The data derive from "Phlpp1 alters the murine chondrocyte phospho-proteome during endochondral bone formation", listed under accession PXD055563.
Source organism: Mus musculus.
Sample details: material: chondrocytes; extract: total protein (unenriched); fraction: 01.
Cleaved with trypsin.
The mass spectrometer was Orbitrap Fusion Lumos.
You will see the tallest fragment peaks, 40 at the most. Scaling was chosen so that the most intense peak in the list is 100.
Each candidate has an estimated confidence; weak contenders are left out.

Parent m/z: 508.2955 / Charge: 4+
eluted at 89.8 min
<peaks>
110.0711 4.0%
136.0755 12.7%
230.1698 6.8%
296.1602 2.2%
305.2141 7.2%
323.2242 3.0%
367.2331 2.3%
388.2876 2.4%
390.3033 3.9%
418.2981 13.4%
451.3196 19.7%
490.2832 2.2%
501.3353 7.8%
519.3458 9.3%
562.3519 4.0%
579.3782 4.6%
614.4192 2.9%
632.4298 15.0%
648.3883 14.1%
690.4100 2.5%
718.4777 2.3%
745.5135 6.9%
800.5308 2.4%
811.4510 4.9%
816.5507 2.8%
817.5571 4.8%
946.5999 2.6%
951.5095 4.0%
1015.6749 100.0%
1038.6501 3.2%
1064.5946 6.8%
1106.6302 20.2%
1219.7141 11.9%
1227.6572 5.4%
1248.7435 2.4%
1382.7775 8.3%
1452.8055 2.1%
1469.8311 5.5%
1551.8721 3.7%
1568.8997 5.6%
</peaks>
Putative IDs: {"(+304.21)-ITEYLC(+57.02)EPLRK(+304.21)": "99%"}
PTMs: a TMTpro tag on the N-terminus, carbamidomethylation on C6 and a TMTpro tag on K11
Chemical formula: C79[13C]14H154N18[15N]4O25S
Calculated mass: 2029.1527 Da
Error: +0.1 ppm
Matched intensity: 41%
Observed mass: 2029.153 Da
Stretches of unproven order: P8-R10
Interpreted peaks:
  451.32 y1
  817.56 y4
  946.60 y5
  1106.63 y6
  1219.71 y7
  1382.78 y8
  418.30 b1
  519.35 b2
  648.39 b3
  811.45 b4
  800.53 y4-NH3
  501.34 b2-H2O
  390.30 a1
  136.08 immonium Y
  305.21 tag ion